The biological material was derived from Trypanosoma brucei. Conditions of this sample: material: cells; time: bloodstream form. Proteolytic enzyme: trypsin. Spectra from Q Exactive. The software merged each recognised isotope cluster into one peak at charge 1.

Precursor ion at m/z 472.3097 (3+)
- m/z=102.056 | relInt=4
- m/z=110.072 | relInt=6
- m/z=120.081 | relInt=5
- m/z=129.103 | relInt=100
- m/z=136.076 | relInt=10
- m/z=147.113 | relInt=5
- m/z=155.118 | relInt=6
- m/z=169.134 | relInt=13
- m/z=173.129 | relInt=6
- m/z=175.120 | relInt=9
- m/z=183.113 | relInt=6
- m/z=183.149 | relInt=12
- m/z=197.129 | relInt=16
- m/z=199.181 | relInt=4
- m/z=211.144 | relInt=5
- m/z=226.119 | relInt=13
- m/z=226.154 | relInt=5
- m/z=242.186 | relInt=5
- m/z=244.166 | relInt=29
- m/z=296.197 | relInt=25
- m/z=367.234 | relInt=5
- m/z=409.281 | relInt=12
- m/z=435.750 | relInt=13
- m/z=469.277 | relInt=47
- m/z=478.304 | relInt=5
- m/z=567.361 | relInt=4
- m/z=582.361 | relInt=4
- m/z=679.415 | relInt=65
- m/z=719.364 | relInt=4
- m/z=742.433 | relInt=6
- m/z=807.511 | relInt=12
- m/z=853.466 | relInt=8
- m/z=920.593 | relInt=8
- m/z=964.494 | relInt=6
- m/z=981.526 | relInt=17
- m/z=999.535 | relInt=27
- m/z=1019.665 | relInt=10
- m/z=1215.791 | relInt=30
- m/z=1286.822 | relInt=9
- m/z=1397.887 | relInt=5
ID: KAPVVLKPLPQPK
How sure: high, 99%
Competing matches: none close
Modifications: none; Precursor mass error: +0.1 ppm; Explained intensity: 76%; Backbone bonds with an ion: 10 of 12; Species: Trypanosoma brucei; Measured neutral mass: 1413.907 Da; Order not fixed by the main ion series: P3-V4, P10-Q11
Peak assignments:
129.103	y1-H2O
679.415	y6
469.277	y4
1215.791	y11
244.166	y2
296.197	b6-NH3^2+
197.129	int(PV)
226.119	int(PQ)
169.134	int(PV-CO)
409.281	int(PVVL)
183.149	int(PL-CO)
807.511	y7
1019.665	y9
1286.822	y12
920.593	y8
183.113	b2-NH3
367.234	int(APVV)
226.154	y2-H2O
211.144	int(PL)
147.113	y1
242.186	int(LK)
478.304	b5-NH3
582.361	y5